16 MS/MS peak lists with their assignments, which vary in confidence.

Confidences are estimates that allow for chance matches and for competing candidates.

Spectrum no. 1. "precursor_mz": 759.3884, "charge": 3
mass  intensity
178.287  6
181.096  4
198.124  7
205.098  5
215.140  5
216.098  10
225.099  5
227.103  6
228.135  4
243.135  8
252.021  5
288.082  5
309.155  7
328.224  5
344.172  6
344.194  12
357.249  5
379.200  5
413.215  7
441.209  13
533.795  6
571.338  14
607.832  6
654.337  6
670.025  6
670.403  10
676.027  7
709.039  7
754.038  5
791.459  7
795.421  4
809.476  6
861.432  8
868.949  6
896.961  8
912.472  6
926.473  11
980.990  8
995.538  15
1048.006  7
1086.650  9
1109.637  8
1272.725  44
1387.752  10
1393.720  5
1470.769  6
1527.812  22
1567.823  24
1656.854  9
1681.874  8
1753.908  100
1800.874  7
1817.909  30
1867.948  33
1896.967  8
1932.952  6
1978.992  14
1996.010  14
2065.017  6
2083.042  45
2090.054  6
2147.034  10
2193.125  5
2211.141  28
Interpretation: KSQNPEGM[Oxidation]DFLGERVPIRW via the M+1 peak, 90%
Molecular formula: C100H155N29O30S
Calculated mass: 2274.1215 Da
Intensity explained: 56%
Fragment assignments: 198.124 -> b2-H2O, 205.098 -> y1, 344.172 -> y2-NH3, 344.194 -> b3, 441.209 -> b4-NH3, 571.338 -> y4, 670.403 -> y5, 809.476 -> y6-NH3, 995.538 -> y8-NH3, 1272.725 -> y10, 1387.752 -> y11, 1527.812 -> y13-CH4SO, 1656.854 -> y14-CH4SO, 1753.908 -> y15-CH4SO, 1800.874 -> y15-NH3, 1817.909 -> y15, 1867.948 -> y16-CH4SO, 1996.010 -> y17-CH4SO, 2083.042 -> y18-CH4SO, 2147.034 -> y18

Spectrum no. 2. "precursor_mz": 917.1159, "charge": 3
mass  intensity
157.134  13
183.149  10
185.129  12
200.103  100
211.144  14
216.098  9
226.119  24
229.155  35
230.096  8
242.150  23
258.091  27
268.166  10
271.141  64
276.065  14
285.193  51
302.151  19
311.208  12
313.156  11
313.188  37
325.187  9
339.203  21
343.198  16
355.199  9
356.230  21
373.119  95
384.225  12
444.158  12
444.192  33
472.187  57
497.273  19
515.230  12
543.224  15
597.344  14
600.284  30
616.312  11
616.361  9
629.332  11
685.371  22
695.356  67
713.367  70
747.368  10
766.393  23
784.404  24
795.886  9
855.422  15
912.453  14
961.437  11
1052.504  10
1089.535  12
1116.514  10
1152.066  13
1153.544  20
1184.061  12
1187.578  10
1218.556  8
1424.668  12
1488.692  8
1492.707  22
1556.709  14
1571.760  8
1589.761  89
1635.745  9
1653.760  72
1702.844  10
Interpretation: AGAIAPC[Carbamidomethyl]DVKLPPQNTGM[Oxidation]GPEKTSFF, 90%
Molecular formula: C121H189N31O38S2
Calculated mass: 2748.3251 Da
Intensity explained: 55%
Fragment assignments: 200.103 -> b3, 242.150 -> internal-GAI, 285.193 -> a4, 313.156 -> y2, 313.188 -> b4, 343.198 -> internal-DVK, 355.199 -> internal-PEK, 356.230 -> a5, 373.119 -> internal-PC[Carbamidomethyl]D, 384.225 -> b5, 444.158 -> internal-APC[Carbamidomethyl]D, 472.187 -> internal-PC[Carbamidomethyl]DV, 600.284 -> internal-PC[Carbamidomethyl]DVK, 629.332 -> y5, 713.367 -> internal-PC[Carbamidomethyl]DVKL, 855.422 -> y7, 912.453 -> y8, 1052.504 -> b21-NH3++, 1116.514 -> y10, 1492.707 -> y14-CH4SO, 1556.709 -> y14, 1589.761 -> y15-CH4SO, 1635.745 -> y15-H2O, 1653.760 -> y15, 1702.844 -> y16-CH4SO

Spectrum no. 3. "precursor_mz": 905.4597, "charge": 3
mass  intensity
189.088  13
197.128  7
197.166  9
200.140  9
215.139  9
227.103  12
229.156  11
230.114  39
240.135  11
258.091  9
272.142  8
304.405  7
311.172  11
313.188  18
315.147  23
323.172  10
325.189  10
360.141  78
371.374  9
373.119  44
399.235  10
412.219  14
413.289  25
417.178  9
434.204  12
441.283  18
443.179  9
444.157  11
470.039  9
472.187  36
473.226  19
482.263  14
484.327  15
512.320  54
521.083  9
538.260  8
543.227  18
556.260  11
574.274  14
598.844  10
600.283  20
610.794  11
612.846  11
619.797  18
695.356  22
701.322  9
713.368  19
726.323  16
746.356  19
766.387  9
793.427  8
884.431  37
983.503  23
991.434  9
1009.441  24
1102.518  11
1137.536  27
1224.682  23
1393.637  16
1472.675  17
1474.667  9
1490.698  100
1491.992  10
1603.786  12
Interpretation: KAGAIAPC[Carbamidomethyl]DVKLPPQNTGMGPEKTSF, 90%
Molecular formula: C118H192N32O37S2
Calculated mass: 2713.3568 Da
Intensity explained: 51%
Fragment assignments: 200.140 -> b2, 240.135 -> b3-NH3, 311.172 -> b4-NH3, 313.188 -> internal-AGAI, 323.172 -> internal-PPQ, 373.119 -> internal-PC[Carbamidomethyl]D, 412.219 -> internal-GPEK, 413.289 -> a5, 434.204 -> b9-NH3++, 441.283 -> b5, 444.157 -> internal-APC[Carbamidomethyl]D, 472.187 -> internal-PC[Carbamidomethyl]DV, 482.263 -> y4, 484.327 -> a6, 512.320 -> b6, 538.260 -> internal-PPQNT, 600.283 -> internal-PC[Carbamidomethyl]DVK, 612.846 -> b12++, 713.368 -> internal-PC[Carbamidomethyl]DVKL, 884.431 -> b9, 983.503 -> b10, 1224.682 -> b12, 1393.637 -> y13, 1472.675 -> y14-H2O, 1490.698 -> y14, 1603.786 -> y15

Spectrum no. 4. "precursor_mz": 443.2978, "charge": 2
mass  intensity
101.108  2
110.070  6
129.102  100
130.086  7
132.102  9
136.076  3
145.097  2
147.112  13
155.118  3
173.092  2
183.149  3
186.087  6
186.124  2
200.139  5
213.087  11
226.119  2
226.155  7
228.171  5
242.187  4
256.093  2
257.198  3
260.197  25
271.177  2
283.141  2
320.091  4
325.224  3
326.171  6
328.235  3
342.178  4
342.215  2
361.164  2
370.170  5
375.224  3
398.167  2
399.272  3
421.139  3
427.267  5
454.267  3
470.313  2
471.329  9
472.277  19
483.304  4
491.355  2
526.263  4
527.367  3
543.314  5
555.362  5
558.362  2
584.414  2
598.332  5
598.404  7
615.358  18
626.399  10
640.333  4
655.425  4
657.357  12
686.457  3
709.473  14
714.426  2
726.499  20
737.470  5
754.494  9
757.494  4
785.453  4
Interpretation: not identified

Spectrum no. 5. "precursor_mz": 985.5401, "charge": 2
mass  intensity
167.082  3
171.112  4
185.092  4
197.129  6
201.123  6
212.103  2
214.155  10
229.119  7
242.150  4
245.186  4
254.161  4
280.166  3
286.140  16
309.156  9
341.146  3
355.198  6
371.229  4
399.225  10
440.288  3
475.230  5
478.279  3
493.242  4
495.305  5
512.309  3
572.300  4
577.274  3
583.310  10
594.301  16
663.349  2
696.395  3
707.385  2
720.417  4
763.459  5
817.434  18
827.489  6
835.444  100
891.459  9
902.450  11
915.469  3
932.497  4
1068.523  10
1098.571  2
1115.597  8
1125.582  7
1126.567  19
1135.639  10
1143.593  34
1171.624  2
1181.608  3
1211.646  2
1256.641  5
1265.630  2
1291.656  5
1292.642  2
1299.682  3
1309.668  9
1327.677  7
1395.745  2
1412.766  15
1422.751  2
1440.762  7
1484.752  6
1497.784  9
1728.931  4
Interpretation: QLPRPQDPPNPSIGIDLL, 99%
Molecular formula: C88H144N24O27
Calculated mass: 1969.0633 Da
Intensity explained: 81%
Fragment assignments: 167.082 -> internal-PS-H2O, 171.112 -> internal-IG, 185.092 -> internal-PS, 201.123 -> internal-SI, 212.103 -> internal-PN, 214.155 -> a2, 229.119 -> internal-ID, 242.150 -> b2, 245.186 -> y2, 254.161 -> internal-PR, 286.140 -> internal-GID, 309.156 -> internal-PPN, 341.146 -> internal-PQD, 355.198 -> internal-PSIG, 371.229 -> internal-SIGI, 399.225 -> internal-IGID, 478.279 -> b4-NH3, 493.242 -> internal-PPNPS, 495.305 -> b4, 512.309 -> y5-H2O, 572.300 -> b10++, 583.310 -> internal-PSIGID, 594.301 -> internal-PRPQD, 720.417 -> b6, 817.434 -> b7-H2O, 827.489 -> y8, 835.444 -> b7, 915.469 -> b8-NH3, 932.497 -> b8, 1115.597 -> a10, 1125.582 -> b10-H2O, 1126.567 -> b10-NH3, 1135.639 -> y11, 1143.593 -> b10, 1299.682 -> a12, 1309.668 -> b12-H2O, 1327.677 -> b12, 1412.766 -> a13, 1422.751 -> b13-H2O, 1440.762 -> b13, 1497.784 -> b14, 1728.931 -> y16

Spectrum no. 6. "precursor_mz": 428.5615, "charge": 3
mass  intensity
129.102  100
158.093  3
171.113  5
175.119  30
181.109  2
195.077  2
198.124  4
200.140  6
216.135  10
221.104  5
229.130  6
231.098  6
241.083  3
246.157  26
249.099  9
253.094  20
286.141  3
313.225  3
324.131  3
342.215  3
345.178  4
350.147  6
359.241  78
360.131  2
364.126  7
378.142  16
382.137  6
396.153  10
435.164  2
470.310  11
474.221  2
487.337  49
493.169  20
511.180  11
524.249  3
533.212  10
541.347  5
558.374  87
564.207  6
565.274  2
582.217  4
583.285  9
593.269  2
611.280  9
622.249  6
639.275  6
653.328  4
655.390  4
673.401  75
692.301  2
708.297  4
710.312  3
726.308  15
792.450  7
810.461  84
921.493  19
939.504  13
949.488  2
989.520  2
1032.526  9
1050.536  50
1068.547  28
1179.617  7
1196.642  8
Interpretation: SKEEHDAKIAR, 99%
Molecular formula: C53H90N18O19
Calculated mass: 1282.6630 Da
Intensity explained: 77%
Fragment assignments: 158.093 -> y1-NH3, 175.119 -> y1, 198.124 -> b2-H2O, 200.140 -> internal-AK, 216.135 -> b2, 229.130 -> y2-NH3, 246.157 -> y2, 253.094 -> internal-HD, 313.225 -> internal-AKI, 324.131 -> internal-HDA, 342.215 -> y3-NH3, 345.178 -> b3, 359.241 -> y3, 364.126 -> internal-EHD-H2O, 378.142 -> internal-EEH-H2O, 382.137 -> internal-EHD, 396.153 -> internal-EEH, 470.310 -> y4-NH3, 474.221 -> b4, 487.337 -> y4, 511.180 -> internal-EEHD, 524.249 -> internal-KEEH, 541.347 -> y5-NH3, 558.374 -> y5, 583.285 -> a5, 593.269 -> b5-H2O, 611.280 -> b5, 655.390 -> y6-H2O, 673.401 -> y6, 708.297 -> b6-H2O, 726.308 -> b6, 792.450 -> y7-H2O, 810.461 -> y7, 921.493 -> y8-H2O, 939.504 -> y8, 1050.536 -> y9-H2O, 1068.547 -> y9, 1179.617 -> y10-NH3, 1196.642 -> y10

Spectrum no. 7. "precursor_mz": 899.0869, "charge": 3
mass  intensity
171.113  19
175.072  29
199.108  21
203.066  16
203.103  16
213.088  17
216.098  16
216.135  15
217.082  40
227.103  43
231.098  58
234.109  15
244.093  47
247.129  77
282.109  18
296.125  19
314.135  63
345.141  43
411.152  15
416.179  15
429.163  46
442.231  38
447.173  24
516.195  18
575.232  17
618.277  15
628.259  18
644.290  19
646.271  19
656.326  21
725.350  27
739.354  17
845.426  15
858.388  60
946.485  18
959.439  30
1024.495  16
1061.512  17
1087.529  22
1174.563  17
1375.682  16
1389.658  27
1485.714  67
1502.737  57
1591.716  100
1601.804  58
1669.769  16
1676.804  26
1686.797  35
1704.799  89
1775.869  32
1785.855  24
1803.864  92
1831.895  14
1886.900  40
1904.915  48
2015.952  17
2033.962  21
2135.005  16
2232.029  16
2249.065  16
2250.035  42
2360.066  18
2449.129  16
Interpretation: DSPESKVDTKSSNTDLVTETDQAVE, 99%
Molecular formula: C109H179N29O50
Calculated mass: 2694.2356 Da
Intensity explained: 77%
Fragment assignments: 171.113 -> internal-AV, 175.072 -> a2, 199.108 -> internal-PE-CO, 203.066 -> b2, 203.103 -> internal-TE-CO, 213.088 -> internal-TE-H2O, 216.098 -> internal-NT, 216.135 -> internal-SK, 217.082 -> internal-ES, 227.103 -> internal-PE, 231.098 -> internal-TE, 244.093 -> internal-DQ, 247.129 -> y2, 282.109 -> b3-H2O, 314.135 -> b6-NH3++, 345.141 -> internal-TDQ, 411.152 -> b4-H2O, 416.179 -> internal-TDQA, 429.163 -> b4, 442.231 -> internal-PESK, 447.173 -> internal-TETD, 516.195 -> b5, 644.290 -> b6, 656.326 -> internal-PESKVD, 725.350 -> b7-H2O, 858.388 -> b8, 959.439 -> b9, 1087.529 -> b10, 1174.563 -> b11, 1591.716 -> b15, 1676.804 -> a16, 1686.797 -> b16-H2O, 1704.799 -> b16, 1775.869 -> a17, 1785.855 -> b17-H2O, 1803.864 -> b17, 1886.900 -> b18-H2O, 1904.915 -> b18, 2015.952 -> b19-H2O, 2033.962 -> b19, 2135.005 -> b20, 2232.029 -> b21-H2O, 2250.035 -> b21, 2360.066 -> b22-H2O, 2449.129 -> b23

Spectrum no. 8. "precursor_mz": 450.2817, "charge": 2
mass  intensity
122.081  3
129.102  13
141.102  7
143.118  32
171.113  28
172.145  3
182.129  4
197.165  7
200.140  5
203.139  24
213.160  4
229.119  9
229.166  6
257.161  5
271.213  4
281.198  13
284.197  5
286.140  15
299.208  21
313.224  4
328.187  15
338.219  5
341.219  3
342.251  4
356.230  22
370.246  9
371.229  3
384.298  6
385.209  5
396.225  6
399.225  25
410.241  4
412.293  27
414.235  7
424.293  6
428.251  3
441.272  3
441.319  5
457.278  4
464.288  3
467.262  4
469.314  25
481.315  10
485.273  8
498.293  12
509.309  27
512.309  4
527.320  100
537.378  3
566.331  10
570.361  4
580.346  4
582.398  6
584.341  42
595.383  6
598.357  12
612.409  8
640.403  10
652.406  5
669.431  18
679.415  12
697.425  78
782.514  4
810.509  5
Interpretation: KAVLDIGLA, 99%
Molecular formula: C41H74N10O12
Calculated mass: 898.5488 Da
Intensity explained: 64%
Fragment assignments: 143.118 -> internal-AV-CO, 171.113 -> internal-AV, 172.145 -> a2, 182.129 -> b2-H2O, 200.140 -> b2, 203.139 -> y2, 213.160 -> internal-VL, 229.119 -> internal-LD, 271.213 -> a3, 281.198 -> b3-H2O, 284.197 -> internal-AVL, 286.140 -> internal-DIG, 299.208 -> b3, 328.187 -> internal-VLD, 384.298 -> a4, 399.225 -> internal-AVLD, 412.293 -> b4, 441.272 -> prec-H2O++, 509.309 -> b5-H2O, 527.320 -> b5, 612.409 -> a6, 640.403 -> b6, 669.431 -> a7, 679.415 -> b7-H2O, 697.425 -> b7, 782.514 -> a8, 810.509 -> b8

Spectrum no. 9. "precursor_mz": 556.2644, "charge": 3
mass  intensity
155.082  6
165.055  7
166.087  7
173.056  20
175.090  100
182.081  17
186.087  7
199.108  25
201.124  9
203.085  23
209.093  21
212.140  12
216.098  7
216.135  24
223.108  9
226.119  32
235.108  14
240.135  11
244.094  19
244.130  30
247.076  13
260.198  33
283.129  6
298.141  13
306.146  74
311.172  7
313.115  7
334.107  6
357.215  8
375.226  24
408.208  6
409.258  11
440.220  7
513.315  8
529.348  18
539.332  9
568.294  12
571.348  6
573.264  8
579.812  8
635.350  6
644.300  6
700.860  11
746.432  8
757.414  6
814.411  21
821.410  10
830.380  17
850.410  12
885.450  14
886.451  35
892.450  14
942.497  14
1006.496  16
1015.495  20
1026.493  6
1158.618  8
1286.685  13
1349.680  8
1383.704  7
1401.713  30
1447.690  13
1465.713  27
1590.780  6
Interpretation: AMDGASKNAGEM[Oxidation]IDKL, 99%
Molecular formula: C67H115N19O26S2
Calculated mass: 1665.7702 Da
Intensity explained: 31%
Fragment assignments: 175.090 -> a2, 203.085 -> b2, 216.098 -> internal-GAS, 244.094 -> internal-DGA, 260.198 -> y2, 334.107 -> internal-GEM[Oxidation], 357.215 -> y3-H2O, 375.226 -> y3, 571.348 -> y5-CH4SO, 635.350 -> y5, 757.414 -> y7-CH4SO, 821.410 -> y7, 892.450 -> y8, 942.497 -> y9-CH4SO, 1006.496 -> y9, 1349.680 -> y13, 1447.690 -> y14-NH3

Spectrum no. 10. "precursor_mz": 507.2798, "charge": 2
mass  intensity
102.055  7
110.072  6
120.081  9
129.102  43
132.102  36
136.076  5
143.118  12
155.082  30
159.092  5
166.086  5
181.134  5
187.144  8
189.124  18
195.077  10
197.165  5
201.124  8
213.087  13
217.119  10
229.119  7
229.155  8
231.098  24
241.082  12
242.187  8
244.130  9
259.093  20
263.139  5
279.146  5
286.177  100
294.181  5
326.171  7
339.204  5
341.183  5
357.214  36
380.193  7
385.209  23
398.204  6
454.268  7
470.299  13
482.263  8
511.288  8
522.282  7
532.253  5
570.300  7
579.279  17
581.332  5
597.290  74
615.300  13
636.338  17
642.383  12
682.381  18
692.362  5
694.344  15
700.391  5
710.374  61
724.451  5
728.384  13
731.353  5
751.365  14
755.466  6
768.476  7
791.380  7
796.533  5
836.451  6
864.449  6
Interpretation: EEIKDLPGL, 99%
Molecular formula: C45H76N10O16
Calculated mass: 1012.5441 Da
Intensity explained: 60%
Fragment assignments: 102.055 -> a1, 132.102 -> y1, 155.082 -> internal-PG, 189.124 -> y2, 201.124 -> internal-DL-CO, 229.119 -> internal-DL, 231.098 -> a2, 241.082 -> b2-H2O, 242.187 -> internal-IK, 244.130 -> internal-KD, 259.093 -> b2, 286.177 -> y3, 326.171 -> internal-DLP, 357.214 -> internal-IKD, 454.268 -> internal-KDLP, 470.299 -> internal-IKDL, 482.263 -> b4-H2O, 597.290 -> b5-H2O, 615.300 -> b5, 642.383 -> y6, 700.391 -> a6, 710.374 -> b6-H2O, 728.384 -> b6, 755.466 -> y7, 864.449 -> b8-H2O

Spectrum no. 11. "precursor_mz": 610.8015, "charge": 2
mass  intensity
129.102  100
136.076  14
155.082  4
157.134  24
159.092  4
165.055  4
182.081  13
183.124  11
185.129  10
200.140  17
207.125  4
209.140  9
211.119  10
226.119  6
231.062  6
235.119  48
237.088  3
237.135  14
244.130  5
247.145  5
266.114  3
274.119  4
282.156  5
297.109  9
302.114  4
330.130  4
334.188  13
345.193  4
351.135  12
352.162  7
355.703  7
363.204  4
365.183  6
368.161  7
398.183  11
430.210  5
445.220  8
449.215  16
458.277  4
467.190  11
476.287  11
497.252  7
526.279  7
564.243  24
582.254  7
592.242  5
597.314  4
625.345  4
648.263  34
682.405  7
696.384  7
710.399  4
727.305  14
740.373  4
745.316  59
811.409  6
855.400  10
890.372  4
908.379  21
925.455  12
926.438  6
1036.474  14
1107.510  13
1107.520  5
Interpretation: IAKYPHVDDY, 99%
Molecular formula: C57H81N13O17
Calculated mass: 1219.5873 Da
Intensity explained: 49%
Fragment assignments: 136.076 -> Y immonium, 157.134 -> a2, 182.081 -> y1, 185.129 -> b2, 297.109 -> y2, 330.130 -> internal-VDD, 334.188 -> internal-PHV, 352.162 -> internal-HVD, 355.703 -> b6++, 363.204 -> internal-AKY, 398.183 -> internal-YPH, 449.215 -> internal-PHVD, 458.277 -> b4-H2O, 467.190 -> internal-HVDD, 476.287 -> b4, 497.252 -> internal-YPHV, 526.279 -> internal-KYPH, 564.243 -> internal-PHVDD, 648.263 -> y5, 682.405 -> a6, 710.399 -> b6, 727.305 -> y6-H2O, 745.316 -> y6, 890.372 -> y7-H2O, 908.379 -> y7, 1036.474 -> y8, 1107.510 -> y9

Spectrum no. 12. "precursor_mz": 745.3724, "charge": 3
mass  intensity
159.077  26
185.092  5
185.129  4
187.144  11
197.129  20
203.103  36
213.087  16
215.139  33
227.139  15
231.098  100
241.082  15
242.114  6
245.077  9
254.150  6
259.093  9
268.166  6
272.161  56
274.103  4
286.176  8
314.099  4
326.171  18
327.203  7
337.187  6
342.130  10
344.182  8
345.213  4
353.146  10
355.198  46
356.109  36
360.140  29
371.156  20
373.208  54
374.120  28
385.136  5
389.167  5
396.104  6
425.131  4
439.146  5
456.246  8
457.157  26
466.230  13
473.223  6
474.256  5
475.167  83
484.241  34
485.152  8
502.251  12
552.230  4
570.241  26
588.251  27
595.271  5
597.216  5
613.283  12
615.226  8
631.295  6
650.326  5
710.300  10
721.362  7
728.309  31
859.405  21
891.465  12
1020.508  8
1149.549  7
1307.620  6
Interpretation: FAVM[Oxidation]KGVADGGINVPHSESRF, 25%; alternatively another sequence or form, 75%
Fragment assignments: 650.326 -> b6, 859.405 -> y7

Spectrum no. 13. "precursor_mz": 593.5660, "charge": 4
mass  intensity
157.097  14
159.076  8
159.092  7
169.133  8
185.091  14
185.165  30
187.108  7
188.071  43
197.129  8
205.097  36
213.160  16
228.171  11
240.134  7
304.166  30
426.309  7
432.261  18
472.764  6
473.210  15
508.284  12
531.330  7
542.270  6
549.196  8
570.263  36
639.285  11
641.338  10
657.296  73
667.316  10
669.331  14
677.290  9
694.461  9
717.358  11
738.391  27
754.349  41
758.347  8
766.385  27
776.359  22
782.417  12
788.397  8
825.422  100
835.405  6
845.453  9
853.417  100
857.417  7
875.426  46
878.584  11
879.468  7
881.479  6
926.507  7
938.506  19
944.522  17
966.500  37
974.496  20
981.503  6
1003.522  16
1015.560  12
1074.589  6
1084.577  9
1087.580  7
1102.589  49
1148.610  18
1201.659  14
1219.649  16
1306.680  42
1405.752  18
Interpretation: SPSNRDPVIVSAGW[Dioxidation]DKVVKVW, 85%; alternatively another sequence or form, 15%
Molecular formula: C107H167N29O32
Calculated mass: 2370.2332 Da
Intensity explained: 62%
Fragment assignments: 157.097 -> a2, 159.076 -> internal-SA, 159.092 -> W immonium, 169.133 -> internal-PV-CO, 185.091 -> b2, 185.165 -> internal-VI-CO, 187.108 -> internal-VS, 197.129 -> internal-PV, 205.097 -> y1, 213.160 -> internal-VI, 228.171 -> internal-KV, 304.166 -> y2, 426.309 -> internal-VVKV, 432.261 -> y3, 473.210 -> internal-SNRD, 531.330 -> y4, 542.270 -> b5, 570.263 -> internal-PSNRD, 639.285 -> b6-H2O, 657.296 -> b6, 667.316 -> internal-PSNRDP, 754.349 -> b7, 825.422 -> a8, 835.405 -> b8-H2O, 853.417 -> b8, 938.506 -> a9, 966.500 -> b9, 1148.610 -> y9, 1219.649 -> y10, 1306.680 -> y11, 1405.752 -> y12

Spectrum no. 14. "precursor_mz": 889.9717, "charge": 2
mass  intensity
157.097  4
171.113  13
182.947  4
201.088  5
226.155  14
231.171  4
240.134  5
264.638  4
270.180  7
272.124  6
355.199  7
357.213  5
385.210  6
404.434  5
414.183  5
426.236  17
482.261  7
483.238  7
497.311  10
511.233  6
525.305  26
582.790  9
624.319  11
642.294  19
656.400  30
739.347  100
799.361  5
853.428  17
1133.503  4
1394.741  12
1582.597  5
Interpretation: LGVDPPC[Carbamidomethyl]GVLDPKEAVL, 90%
Molecular formula: C79H131N19O25S
Calculated mass: 1777.9284 Da
Intensity explained: 80%
Fragment assignments: 157.097 -> internal-GV, 171.113 -> b2, 201.088 -> internal-EA, 226.155 -> internal-PK, 231.171 -> y2, 270.180 -> b3, 272.124 -> internal-GVD, 355.199 -> internal-PKE, 357.213 -> a4, 385.210 -> b4, 414.183 -> internal-PC[Carbamidomethyl]GV, 426.236 -> internal-PKEA, 482.261 -> b5, 511.233 -> internal-PPC[Carbamidomethyl]GV, 525.305 -> internal-PKEAV, 624.319 -> internal-PPC[Carbamidomethyl]GVL, 642.294 -> internal-PC[Carbamidomethyl]GVLD, 656.400 -> y6, 739.347 -> b7, 1394.741 -> y13

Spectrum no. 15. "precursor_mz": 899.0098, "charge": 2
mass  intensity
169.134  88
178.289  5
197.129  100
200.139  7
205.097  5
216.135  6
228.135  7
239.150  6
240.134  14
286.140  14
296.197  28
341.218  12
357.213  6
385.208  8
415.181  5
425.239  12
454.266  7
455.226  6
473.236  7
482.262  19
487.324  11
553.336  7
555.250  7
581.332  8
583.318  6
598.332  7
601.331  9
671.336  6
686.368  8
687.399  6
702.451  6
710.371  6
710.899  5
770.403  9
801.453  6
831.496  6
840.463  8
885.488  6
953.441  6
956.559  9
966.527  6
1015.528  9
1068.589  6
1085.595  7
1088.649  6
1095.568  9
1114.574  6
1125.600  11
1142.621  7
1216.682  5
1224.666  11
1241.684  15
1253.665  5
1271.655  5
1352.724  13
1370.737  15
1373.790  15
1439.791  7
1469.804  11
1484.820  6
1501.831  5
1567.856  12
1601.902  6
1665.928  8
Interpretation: PVVEGVEKQESKKQVL, 99%
Molecular formula: C79H137N21O26
Calculated mass: 1796.0044 Da
Intensity explained: 58%
Fragment assignments: 169.134 -> a2, 197.129 -> b2, 200.139 -> internal-QV-CO, 216.135 -> internal-SK, 228.135 -> internal-QV, 286.140 -> internal-VEG, 296.197 -> b3, 341.218 -> y3-H2O, 357.213 -> internal-VEK, 385.208 -> internal-VVEG, 415.181 -> internal-EGVE, 425.239 -> b4, 454.266 -> a5, 473.236 -> internal-KQES, 482.262 -> b5, 487.324 -> y4, 553.336 -> a6, 581.332 -> b6, 702.451 -> y6, 710.371 -> b7, 710.899 -> b13-H2O++, 831.496 -> y7, 966.527 -> b9, 1095.568 -> b10, 1216.682 -> y10, 1501.831 -> y13, 1665.928 -> b15

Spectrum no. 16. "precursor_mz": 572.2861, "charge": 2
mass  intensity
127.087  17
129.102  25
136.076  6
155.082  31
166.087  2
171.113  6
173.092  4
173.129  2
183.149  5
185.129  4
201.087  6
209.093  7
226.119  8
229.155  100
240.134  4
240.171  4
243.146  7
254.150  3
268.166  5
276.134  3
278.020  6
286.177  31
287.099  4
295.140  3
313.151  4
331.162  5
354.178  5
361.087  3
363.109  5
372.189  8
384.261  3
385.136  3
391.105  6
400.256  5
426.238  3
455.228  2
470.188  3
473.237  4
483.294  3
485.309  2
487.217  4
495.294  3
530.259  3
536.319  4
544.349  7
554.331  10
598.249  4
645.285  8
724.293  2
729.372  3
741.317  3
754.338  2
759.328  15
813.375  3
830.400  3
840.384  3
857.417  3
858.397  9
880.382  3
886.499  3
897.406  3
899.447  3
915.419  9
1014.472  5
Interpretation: NKETGDNVGPL, 99%
Molecular formula: C47H78N14O19
Calculated mass: 1142.5568 Da
Intensity explained: 60%
Fragment assignments: 127.087 -> internal-GP-CO, 155.082 -> internal-GP, 226.119 -> b2-NH3, 229.155 -> y2, 243.146 -> b2, 254.150 -> internal-VGP, 268.166 -> y3-H2O, 286.177 -> y3, 287.099 -> internal-GDN, 354.178 -> b3-H2O, 372.189 -> b3, 455.228 -> b4-H2O, 473.237 -> b4, 530.259 -> b5, 645.285 -> b6, 741.317 -> b7-H2O, 759.328 -> b7, 830.400 -> a8, 840.384 -> b8-H2O, 858.397 -> b8, 897.406 -> b9-H2O, 915.419 -> b9

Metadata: Origin (species): Caenorhabditis elegans. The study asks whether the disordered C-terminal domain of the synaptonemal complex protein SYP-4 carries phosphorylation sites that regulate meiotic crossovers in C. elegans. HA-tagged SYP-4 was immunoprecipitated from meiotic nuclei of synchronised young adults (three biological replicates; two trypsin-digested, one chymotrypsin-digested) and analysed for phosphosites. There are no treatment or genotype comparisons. Proteolysis was carried out with chymotrypsin.